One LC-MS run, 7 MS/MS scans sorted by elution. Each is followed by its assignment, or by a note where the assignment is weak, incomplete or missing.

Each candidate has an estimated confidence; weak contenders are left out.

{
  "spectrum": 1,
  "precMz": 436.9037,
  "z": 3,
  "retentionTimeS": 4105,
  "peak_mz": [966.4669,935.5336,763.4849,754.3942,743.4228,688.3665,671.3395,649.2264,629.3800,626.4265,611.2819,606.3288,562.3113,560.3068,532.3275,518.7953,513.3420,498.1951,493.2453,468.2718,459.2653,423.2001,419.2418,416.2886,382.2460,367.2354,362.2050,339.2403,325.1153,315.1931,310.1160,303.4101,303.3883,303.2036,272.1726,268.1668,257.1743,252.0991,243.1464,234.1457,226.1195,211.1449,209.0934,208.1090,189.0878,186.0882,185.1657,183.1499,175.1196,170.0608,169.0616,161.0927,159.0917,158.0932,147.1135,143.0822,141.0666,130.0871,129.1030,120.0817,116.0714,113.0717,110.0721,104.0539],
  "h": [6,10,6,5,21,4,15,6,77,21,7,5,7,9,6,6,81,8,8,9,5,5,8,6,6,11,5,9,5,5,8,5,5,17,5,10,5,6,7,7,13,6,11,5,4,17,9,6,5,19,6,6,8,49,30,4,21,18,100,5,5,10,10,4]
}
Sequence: NASTGN[Deamidated]HIPIGVK (probable)
Monoisotopic mass: 1307.6834 Da; Residues whose order the peaks leave open: N1-A2, G5-N6, G11-V12
Fragment annotation: y1-H2O (129.1030), y5 (513.3420), a2 (158.0932), y1 (147.1135), y6 (626.4265), y1-NH3 (130.0871), b2 (186.0882), y3 (303.2036), internal-PIGV (367.2354), imm H (110.0721), y9 (935.5336), internal-PIG (268.1668), y9(2+) (468.2718), internal-GN[Deamidated]H (310.1160), y11(2+) (562.3113), y10(2+) (518.7953), b2-NH3 (169.0616), y4 (416.2886), y7(2+) (382.2460), y7 (763.4849), y5(2+) (257.1743), internal-GN[Deamidated]HI (423.2001)

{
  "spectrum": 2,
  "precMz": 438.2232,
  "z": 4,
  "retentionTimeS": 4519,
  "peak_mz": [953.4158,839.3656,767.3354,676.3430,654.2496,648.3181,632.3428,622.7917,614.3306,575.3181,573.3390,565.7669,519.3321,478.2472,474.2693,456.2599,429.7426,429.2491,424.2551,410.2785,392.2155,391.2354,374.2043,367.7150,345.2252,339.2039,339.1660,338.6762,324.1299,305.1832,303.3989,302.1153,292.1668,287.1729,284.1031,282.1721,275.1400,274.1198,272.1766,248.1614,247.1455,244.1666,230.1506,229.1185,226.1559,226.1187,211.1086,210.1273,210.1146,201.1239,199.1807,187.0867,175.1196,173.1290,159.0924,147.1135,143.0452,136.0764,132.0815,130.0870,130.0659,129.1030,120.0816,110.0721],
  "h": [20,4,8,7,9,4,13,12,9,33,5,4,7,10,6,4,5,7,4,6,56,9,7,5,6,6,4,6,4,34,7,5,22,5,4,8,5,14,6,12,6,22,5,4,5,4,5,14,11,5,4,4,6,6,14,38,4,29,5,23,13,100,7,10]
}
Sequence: YKWIADHSENLSGTK as its M+1 isotope (secure)
Monoisotopic mass: 1747.8529 Da; Residues whose order the peaks leave open: Y1-K2, I4-E9
Fragment annotation: y1-H2O (129.1030), y4 (392.2155), y1 (147.1135), y3 (305.1832), imm Y (136.0764), y1-NH3 (130.0870), b2 (292.1668), imm W (159.0924), y2 (248.1614), b10(2+) (622.7917), b3 (478.2472), imm H (110.0721), y4-H2O (374.2043), y2-H2O (230.1506), b2-NH3 (275.1400), y3-H2O (287.1729), b9(2+) (565.7669), internal-ADH (324.1299)

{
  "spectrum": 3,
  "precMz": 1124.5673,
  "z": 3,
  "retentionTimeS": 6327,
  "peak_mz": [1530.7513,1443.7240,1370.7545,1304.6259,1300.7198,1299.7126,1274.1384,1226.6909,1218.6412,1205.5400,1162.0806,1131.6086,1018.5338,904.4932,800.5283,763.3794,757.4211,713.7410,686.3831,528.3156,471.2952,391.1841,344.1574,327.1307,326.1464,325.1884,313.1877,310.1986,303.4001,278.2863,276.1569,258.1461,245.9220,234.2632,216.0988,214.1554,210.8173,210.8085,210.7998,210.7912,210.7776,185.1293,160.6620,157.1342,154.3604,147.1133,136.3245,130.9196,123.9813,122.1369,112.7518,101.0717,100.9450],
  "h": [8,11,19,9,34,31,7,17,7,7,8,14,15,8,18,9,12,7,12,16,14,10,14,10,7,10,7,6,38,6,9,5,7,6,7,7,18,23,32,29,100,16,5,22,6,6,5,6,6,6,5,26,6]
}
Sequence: AIQSQYDQLGGSSQAHN[Deamidated]GGVAPALNFASAGPVQK as its M+2 isotope (favoured) or AIQSQYDQLGGSSQAHNGGVAPALNFASAGPVQK as its M+3 isotope (outside chance)
Fragment annotation (top candidate): y13 iso1 (1300.7198), y13 (1299.7126), imm Q (101.0717), a2 (157.1342), y14 (1370.7545), b2 (185.1293), y5 (528.3156), y10 (1018.5338), y4 (471.2952), internal-QSQ (344.1574), y11 (1131.6086), y7 (686.3831), y8 (757.4211), internal-PVQ (325.1884), y9 (904.4932), y25(2+) (1162.0806), y27-NH3(2+) (1274.1384), internal-SAG (216.0988), internal-QSQ-H2O (326.1464), b3 (313.1877), y1 (147.1133), y2-NH3 (258.1461)

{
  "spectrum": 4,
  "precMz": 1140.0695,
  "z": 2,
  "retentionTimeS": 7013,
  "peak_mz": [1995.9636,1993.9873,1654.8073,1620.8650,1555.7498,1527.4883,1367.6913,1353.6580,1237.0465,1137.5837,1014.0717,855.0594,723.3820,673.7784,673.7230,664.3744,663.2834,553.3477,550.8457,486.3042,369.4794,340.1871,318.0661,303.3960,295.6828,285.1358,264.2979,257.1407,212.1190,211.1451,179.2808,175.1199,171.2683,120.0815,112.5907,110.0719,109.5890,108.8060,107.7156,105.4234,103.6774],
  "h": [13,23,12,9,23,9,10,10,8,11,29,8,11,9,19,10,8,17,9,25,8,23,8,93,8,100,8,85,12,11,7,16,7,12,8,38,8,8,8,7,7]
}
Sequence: HFPLEVTTTDYC[Carbamidomethyl]QSLPTIR as its M+1 isotope (probable)
Monoisotopic mass: 2277.1100 Da; Residues whose order the peaks leave open: H1-F2, P3-E5, T9-D10, Y11-L15, P16-I18
Fragment annotation: b2 (285.1358), a2 (257.1407), imm H (110.0719), y4 (486.3042), internal-PLE (340.1871), y13 (1555.7498), y17 (1993.9873), y1 (175.1199), imm F (120.0815), y14 (1654.8073), internal-PL (211.1451), b6 (723.3820), y9 (1137.5837), y11 (1353.6580)

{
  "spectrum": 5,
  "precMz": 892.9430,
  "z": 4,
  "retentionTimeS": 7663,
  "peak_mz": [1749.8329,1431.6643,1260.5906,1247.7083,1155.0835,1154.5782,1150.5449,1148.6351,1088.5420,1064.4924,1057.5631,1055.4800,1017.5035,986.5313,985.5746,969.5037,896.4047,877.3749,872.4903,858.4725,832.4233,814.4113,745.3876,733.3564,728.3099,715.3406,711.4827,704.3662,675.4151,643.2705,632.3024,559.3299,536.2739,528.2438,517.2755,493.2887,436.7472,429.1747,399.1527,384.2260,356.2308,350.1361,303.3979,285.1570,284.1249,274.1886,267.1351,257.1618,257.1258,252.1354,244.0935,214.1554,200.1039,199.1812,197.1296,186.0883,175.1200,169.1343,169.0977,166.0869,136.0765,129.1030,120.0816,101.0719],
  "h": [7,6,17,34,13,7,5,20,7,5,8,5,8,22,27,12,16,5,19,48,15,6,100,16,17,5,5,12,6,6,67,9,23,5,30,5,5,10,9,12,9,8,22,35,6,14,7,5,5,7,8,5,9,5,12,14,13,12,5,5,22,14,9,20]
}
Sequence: VGQVSFDVGQAGDPVFSKPYSEDTAQLIDNEVR as its M+1 isotope (secure)
Monoisotopic mass: 3566.7165 Da; Residues whose order the peaks leave open: V1-Q3, S5-D7, G9-Q10, G12-D13, P14-K18, P19-T24, N30-E31
Fragment annotation: y6 (745.3876), y5 (632.3024), y7 (858.4725), b3 (285.1570), y4 (517.2755), imm Y (136.0765), y8 (986.5313), imm Q (101.0719), b13 (1260.5906), b7 (733.3564), b8 (832.4233), internal-GQ (186.0883), y2 (274.1886), a2 (129.1030), y1 (175.1200), y20(2+) iso1 (1155.0835), internal-PV-CO (169.1343), y8-NH3 (969.5037), internal-PV (197.1296), b4 (384.2260), internal-PVFSK (559.3299), internal-QA (200.1039), imm F (120.0816), a4 (356.2308), internal-NE (244.0935), b10 (1017.5035), y9 (1057.5631), internal-SFD (350.1361), y20(2+) (1154.5782), y15 (1749.8329), b11 (1088.5420), b8-H2O (814.4113), a3 (257.1618), internal-GQA (257.1258), b7-H2O (715.3406)

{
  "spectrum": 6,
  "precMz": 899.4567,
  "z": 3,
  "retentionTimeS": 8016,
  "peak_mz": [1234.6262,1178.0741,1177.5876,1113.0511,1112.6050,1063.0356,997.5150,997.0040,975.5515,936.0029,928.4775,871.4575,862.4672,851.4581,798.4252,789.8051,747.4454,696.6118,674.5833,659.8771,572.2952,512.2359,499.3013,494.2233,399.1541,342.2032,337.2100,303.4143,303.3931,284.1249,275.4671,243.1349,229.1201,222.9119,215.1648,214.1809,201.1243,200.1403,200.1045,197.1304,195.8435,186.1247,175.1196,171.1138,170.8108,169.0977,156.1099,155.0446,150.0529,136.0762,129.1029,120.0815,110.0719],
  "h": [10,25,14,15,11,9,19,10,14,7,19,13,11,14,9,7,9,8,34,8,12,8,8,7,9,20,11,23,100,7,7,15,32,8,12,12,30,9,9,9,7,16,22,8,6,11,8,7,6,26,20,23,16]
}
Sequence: DIIETMHNFGGYPVVFSDTAGLRR as its M+1 isotope (probable)
Monoisotopic mass: 2694.3224 Da; Residues whose order the peaks leave open: D1-I2, F9-D18, T19-R23
Fragment annotation: b2 (229.1201), a2 (201.1243), imm Y (136.0762), imm F (120.0815), y1 (175.1196), b3 (342.2032), y17(2+) (928.4775), imm H (110.0719), y20(2+) (1113.0511), y16(2+) (871.4575), b5 (572.2952), y6(2+) (337.2100), y18(2+) (997.0040)

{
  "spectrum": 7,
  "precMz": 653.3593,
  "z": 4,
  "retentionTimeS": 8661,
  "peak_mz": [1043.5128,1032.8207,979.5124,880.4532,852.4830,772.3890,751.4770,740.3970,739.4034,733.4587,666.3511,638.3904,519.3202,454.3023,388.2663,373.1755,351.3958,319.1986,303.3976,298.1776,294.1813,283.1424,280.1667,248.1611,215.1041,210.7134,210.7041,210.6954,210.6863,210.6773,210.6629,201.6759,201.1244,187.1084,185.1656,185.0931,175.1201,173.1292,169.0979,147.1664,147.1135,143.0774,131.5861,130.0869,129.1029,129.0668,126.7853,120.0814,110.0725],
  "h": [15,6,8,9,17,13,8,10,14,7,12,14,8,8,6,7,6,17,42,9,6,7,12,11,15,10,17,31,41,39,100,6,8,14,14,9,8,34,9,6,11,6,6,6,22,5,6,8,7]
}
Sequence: VDPSIIGGLIVSIGDKYVDM[Oxidation]SIATK as its M+3 isotope (probable)
Monoisotopic mass: 2606.3877 Da; Residues whose order the peaks leave open: V1-D2, P3-G8, I10-V11, S12-K16, V18-D19, S21-I22
Fragment annotation: y1-H2O (129.1029), b9 (852.4830), y3 (319.1986), y9 (1043.5128), b2 (215.1041), b8 (739.4034), a2 (187.1084), y14(2+) (772.3890), y6 (666.3511), internal-PSI-H2O (280.1667), y2 (248.1611), y1 (147.1135), y8 (880.4532), internal-PSI (298.1776), y9-CH4SO (979.5124), y5 (519.3202), internal-SIGD (373.1755), y1-NH3 (130.0869)

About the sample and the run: The sample material stems from Drosophila melanogaster. Proteins were cut into peptides with trypsin. Precursor fragmentation: HCD.